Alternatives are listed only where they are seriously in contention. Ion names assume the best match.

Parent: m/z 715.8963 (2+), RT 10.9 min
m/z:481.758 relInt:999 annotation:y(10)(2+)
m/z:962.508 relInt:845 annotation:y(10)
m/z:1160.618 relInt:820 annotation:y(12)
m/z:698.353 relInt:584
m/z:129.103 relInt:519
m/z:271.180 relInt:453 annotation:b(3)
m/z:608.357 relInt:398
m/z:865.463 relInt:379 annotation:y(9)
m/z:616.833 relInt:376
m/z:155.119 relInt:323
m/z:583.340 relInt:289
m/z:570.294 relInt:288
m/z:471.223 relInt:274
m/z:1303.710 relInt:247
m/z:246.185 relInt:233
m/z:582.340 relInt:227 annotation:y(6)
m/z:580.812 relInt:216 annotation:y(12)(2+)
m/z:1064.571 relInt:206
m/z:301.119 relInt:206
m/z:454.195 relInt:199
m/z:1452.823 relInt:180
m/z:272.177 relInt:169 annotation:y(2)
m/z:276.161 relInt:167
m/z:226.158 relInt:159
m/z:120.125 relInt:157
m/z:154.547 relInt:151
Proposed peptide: KAAPTPPADAAPAPR
How sure: 0.90
Modified residues: none; Molecular formula: C63H103N19O19; Monoisotopic mass: 1429.7678 Da; Precursor mass error: +7.2 ppm; Share of listed intensity explained: 45%; Bonds covered: 5 of 14; Source protein: Translation initiation factor IF-2 (infB, A0A4P6HNW6); Position in protein: 75-89; Precursor neutral mass: 1429.778 Da; Residues the ladder does not order: K1-A3, P4-T5, P7-D9, A10-A13, P14-R15

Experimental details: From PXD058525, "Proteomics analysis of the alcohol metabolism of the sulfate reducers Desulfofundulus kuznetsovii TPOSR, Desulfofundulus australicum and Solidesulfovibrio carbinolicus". The sample: material: cells; genotype: wild type; treatment: electron donor: methanol; dose: 20 mM; medium: sulfate basal medium with cobalt and vitamin B12; time: mid-exponential phase. Digested with trypsin. Mass spectrometer Orbitrap Exploris 480, fragmentation HCD.